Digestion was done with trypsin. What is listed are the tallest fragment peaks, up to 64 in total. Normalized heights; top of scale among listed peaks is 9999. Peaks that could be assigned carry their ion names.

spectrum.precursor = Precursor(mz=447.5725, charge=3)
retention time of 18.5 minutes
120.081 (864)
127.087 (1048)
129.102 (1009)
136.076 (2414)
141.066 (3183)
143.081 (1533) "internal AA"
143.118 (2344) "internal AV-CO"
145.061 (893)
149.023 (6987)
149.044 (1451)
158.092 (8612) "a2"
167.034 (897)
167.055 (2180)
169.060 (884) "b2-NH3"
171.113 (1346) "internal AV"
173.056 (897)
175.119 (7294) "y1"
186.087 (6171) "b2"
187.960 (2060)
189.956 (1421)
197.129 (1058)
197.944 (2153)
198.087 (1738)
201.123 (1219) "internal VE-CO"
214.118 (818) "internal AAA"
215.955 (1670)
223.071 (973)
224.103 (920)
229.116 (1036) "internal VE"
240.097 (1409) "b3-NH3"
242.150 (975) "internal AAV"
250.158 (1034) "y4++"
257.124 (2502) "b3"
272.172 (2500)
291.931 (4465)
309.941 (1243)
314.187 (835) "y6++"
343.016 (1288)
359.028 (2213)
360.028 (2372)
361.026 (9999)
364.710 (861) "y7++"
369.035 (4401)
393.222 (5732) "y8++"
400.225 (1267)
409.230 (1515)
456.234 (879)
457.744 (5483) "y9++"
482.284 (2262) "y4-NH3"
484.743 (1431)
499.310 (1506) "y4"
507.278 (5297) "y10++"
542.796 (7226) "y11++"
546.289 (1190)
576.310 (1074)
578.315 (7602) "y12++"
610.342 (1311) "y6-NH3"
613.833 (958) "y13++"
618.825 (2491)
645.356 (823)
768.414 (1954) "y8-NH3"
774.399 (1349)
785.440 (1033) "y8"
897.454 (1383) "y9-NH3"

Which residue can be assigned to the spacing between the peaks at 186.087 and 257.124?
The separation is 71.037, consistent with alanine (A) at residue mass 71.037.

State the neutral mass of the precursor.
Computed: 1339.696 Da. Method: (m/z − 1.00728) × 3.

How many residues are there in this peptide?
Peptide length = 14 residues.

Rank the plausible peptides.
NAAAVEGTGAPARR 0.99

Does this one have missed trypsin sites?
Number missed: 1, directly after R13.

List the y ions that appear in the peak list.
y1, y4, y6, y7, y8, y9, y10, y11, y12 and y13.